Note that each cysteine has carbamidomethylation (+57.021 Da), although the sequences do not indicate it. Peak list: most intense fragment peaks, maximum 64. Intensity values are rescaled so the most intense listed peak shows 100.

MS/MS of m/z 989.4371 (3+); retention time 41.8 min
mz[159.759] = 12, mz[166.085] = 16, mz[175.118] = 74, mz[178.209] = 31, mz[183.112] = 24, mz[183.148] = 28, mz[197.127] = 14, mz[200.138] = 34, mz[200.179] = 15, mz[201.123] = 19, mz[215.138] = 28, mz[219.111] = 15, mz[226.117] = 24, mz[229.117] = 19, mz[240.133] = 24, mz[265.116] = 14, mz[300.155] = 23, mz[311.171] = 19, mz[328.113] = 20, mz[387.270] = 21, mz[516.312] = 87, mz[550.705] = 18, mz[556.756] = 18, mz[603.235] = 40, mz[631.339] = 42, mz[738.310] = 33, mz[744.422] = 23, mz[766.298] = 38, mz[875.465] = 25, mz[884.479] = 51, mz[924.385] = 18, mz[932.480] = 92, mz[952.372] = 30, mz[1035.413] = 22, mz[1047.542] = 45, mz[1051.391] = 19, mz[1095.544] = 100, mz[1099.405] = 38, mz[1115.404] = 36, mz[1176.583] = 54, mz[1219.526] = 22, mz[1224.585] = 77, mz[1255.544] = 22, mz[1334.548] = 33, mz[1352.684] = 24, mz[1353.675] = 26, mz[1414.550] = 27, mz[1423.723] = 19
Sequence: DSERDYW[Oxidation]M[Oxidation]IADEAKEYGMIDEVLR, 0.99
PTMs: oxidation on W7 and oxidation on M8
Chemical formula: C127H192N32O46S2
Precursor error: -7.2 ppm
Intensity explained: 53%
Protein: ATP-dependent Clp protease proteolytic subunit (clpP, A5FJ87)
Location: 199-222
Organism: Flavobacterium johnsoniae
Neutral mass: 2965.289 Da
Assignments: 175.118 y1+, 387.270 y3+, 516.312 y4+, 631.339 y5+, 744.422 y6+, 875.465 y7+, 932.480 y8+, 1095.544 y9+, 1224.585 y10+, 1352.684 y11+, 1423.723 y12+, 603.235 b5+, 766.298 b6+, 1115.404 b8+, 1414.550 b11+, 200.138 int AK, 201.123 int ID-CO, 229.117 int ID, 300.155 int IAD

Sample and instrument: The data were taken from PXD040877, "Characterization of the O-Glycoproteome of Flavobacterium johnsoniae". Sample from Flavobacterium johnsoniae UW101. Protease: trypsin. Instrument | Orbitrap Fusion Lumos.